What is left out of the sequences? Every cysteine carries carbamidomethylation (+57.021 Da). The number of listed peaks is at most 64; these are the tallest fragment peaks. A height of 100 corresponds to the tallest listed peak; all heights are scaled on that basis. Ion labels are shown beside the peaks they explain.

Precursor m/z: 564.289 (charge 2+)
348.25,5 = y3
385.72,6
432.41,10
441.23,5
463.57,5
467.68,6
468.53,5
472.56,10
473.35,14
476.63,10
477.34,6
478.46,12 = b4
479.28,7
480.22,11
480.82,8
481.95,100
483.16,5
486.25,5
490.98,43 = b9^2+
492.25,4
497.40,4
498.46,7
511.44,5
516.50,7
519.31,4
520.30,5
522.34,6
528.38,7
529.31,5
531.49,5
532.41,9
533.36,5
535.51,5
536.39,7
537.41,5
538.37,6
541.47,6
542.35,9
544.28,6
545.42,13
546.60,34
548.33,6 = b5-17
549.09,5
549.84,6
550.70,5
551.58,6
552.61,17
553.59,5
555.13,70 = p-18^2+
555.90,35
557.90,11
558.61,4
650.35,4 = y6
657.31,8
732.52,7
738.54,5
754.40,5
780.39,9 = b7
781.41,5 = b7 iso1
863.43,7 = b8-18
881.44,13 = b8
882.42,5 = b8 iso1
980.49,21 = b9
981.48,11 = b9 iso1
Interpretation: VHIQSSQTVE
Confidence: 99%
PTMs: none; Calculated monoisotopic mass: 1126.5619 Da; Cleavage: one end was not made by the enzyme

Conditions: Conditions of this sample: run type: standard; material: synthetic tryptic peptide pool. Fragmentation was carried out by CID, with Orbitrap Fusion ETD as the instrument. Low-resolution MS/MS; allow 0.5 m/z on fragment masses. Material: synthetic peptides.